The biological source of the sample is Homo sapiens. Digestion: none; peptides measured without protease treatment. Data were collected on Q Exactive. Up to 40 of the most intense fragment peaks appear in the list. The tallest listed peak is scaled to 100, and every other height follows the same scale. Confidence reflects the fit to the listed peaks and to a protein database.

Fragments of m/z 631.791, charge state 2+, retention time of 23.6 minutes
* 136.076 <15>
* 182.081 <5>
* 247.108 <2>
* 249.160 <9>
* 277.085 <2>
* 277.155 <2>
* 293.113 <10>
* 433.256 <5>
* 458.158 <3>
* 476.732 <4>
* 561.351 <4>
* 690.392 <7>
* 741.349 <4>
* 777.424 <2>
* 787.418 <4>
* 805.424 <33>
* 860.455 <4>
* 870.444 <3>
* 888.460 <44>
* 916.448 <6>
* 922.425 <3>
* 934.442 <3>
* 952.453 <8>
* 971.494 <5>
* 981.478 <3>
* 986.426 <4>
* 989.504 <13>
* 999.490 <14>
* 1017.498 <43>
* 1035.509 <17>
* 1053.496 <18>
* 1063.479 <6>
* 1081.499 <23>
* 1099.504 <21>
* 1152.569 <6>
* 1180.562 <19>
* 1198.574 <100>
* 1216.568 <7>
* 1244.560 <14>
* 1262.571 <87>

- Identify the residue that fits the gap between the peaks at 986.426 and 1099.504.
  Between the peaks lies a gap of 113.078, matching leucine or isoleucine (L/I), for which the residue mass is 113.084.

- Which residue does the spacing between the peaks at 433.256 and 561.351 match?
  The spacing of 128.095 matches lysine (K), whose residue mass is 128.095.

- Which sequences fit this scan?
  YLRKEDM(+15.99)EY, 99%

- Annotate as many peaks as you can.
  182.08: y1; 458.16: y3; 986.43: y7; 1099.50: y8; 277.16: b2; 433.26: b3; 561.35: b4; 690.39: b5; 805.42: b6; 952.45: b7; 476.73: b7^2; 1081.50: b8; 293.11: y2-H2O; 922.43: y7-CH4SO; 1035.51: y8-CH4SO; 787.42: b6-H2O; 888.46: b7-CH4SO; 934.44: b7-H2O; 1017.50: b8-CH4SO; 1063.48: b8-H2O; 249.16: a2; 777.42: a6; 1262.57: p; 136.08: Y immonium

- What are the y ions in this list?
  y1, y3, y7 and y8.

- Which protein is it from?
  Serine/arginine-rich splicing factor 9 (SRSF9, Q13242), residues 152 to 160.

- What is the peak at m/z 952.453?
  That peak, m/z 952.453, is b7: the first 7 residues (YLRKEDM), charge 1+.

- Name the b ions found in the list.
  b2, b3, b4, b5, b6, b7 and b8.